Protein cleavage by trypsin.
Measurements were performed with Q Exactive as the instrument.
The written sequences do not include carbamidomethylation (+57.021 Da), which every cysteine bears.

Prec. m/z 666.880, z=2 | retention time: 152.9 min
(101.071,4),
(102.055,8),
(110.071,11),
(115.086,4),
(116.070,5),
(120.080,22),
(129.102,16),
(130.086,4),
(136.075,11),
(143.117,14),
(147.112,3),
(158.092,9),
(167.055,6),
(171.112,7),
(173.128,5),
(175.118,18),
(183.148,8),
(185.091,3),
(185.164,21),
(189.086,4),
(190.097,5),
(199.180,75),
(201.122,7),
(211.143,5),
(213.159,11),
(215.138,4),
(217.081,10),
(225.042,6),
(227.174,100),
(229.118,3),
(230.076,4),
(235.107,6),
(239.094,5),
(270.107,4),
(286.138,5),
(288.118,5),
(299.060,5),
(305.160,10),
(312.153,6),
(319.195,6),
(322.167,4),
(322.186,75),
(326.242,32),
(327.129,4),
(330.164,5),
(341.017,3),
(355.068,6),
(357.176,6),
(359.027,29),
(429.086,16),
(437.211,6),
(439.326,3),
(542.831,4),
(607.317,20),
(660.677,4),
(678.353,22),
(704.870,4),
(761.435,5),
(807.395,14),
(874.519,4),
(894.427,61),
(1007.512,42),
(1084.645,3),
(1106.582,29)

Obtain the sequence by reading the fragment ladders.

A neutral mass of 1331.745 Da follows from the precursor at m/z 666.880 with charge 2+.

For the y series, read from the C-terminus and start from water plus a proton (19.018):
y1 175.118: +156.100 = R
y2 322.186: +147.068 = F
y3 437.211: +115.025 = D
y5 607.317: +170.106 = a gap consistent with A + V, or G + L/I
y6 678.353: +71.036 = A
y7 807.395: +129.042 = E
y8 894.427: +87.032 = S
y9 1007.512: +113.085 = L/I
y10 1106.582: +99.070 = V
From the final y ion to the whole peptide (MH+): 226.17 = a gap consistent with L/I + L/I

The b ladder begins at 1.007 (a proton) and is read from the N-terminus:
b2 227.174: +226.167 = a gap consistent with L/I + L/I
b3 326.242: +99.068 = V
b4 439.326: +113.084 = L/I

So far the sequence reads [226.167]VLSEA[170.106]DFR, with masses in place of the unread parts. L stands for leucine or isoleucine, which have the same mass.

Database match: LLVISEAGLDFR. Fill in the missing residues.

The gap of 226.167 is LL, calculated 226.168.
The gap of 170.106 is GL, calculated 170.106.
Calculated mass 1331.745 Da; observed 1331.745 Da.

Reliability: near certain
Peak annotations: 227.17 b2; 199.18 a2; 322.19 y2; 894.43 y8; 1007.51 y9; 326.24 b3; 1106.58 y10; 120.08 imm F; 678.35 y6; 185.16 int. LV-CO; 607.32 y5; 175.12 y1; 807.40 y7; 143.12 int. GL-CO; 213.16 int. LV; 217.08 int. SE; 305.16 y2-NH3; 158.09 y1-NH3; 102.06 imm E; 201.12 int. IS; 171.11 int. GL; 312.15 int. ISE-H2O; 437.21 y3; 357.18 int. AGLD; 286.14 int. GLD; 288.12 int. SEA; 330.16 int. ISE; 173.13 int. IS-CO; 189.09 int. SE-CO; 270.11 int. SEA-H2O; 229.12 int. LD; 439.33 b4